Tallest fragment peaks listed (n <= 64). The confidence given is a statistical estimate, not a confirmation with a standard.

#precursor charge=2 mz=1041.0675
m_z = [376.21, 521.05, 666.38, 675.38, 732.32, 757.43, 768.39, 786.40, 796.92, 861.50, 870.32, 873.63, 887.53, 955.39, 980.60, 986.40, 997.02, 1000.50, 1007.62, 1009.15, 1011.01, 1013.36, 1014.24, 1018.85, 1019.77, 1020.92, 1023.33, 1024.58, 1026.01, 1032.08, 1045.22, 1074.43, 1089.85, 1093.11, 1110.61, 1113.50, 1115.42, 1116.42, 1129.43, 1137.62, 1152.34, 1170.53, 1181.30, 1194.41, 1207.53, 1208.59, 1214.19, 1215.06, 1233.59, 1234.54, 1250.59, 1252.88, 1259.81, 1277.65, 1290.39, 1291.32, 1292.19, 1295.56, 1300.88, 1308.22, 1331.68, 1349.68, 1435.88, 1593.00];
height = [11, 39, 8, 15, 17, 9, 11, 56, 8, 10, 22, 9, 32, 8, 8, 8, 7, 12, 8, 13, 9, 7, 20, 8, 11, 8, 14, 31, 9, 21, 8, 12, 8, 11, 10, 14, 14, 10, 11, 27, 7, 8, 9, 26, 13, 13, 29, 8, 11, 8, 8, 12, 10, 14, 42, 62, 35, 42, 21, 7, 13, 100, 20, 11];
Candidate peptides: {"VLEFGWPDLHTPALEK[TMT6plex]": "firm, 99%"}
Modified residues: a TMT 6/10/11-plex tag on K16
Chemical formula: C96[13C]4H150N21[15N]O26
Error: +0.4 ppm
Share of listed intensity explained: 43%
Bonds covered: 7 of 15
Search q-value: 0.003
Protein match: Tensin-1 (TNS1, Q9HBL0)
Location: 199-214
Species: Homo sapiens
Neutral mass: 2080.120 Da
Ion assignments:
m/z 376.21: y1+
m/z 786.40: y5+
m/z 887.53: y6+
m/z 1024.58: y7+
m/z 1137.62: y8+
m/z 1349.68: y10+
m/z 675.38: y10++
m/z 796.92: y12++
m/z 732.32: b6+
m/z 1194.41: b10+
m/z 1295.56: b11+
m/z 1007.62: y7-NH3+
m/z 1331.68: y10-H2O+
m/z 666.38: y10-H2O++
m/z 861.50: y13-H2O++
m/z 1277.65: b11-H2O+
m/z 768.39: y5-H2O+ or y11++
m/z 870.32: y13++ or y6-NH3+
m/z 1032.08: prec-H2O++

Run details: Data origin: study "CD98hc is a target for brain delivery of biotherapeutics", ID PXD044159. The analysed material came from Homo sapiens. The study engineers an Fc-based transport vehicle binding CD98hc (SLC3A2) to carry antibodies across the blood-brain barrier, and characterises its kinetics and biodistribution in knock-in mice and cynomolgus monkeys. These runs are TMT-multiplexed proteomics of isolated brain vessels (capillaries), likely used to profile membrane transporter targets such as CD98hc at the blood-brain barrier. The runs are two TMT sets, each split into 8 high-pH fractions. Peptides were generated by digestion with trypsin. Fragmentation by CID; spectra measured on Orbitrap Fusion. MS2 resolution: low (0.5 m/z tolerance).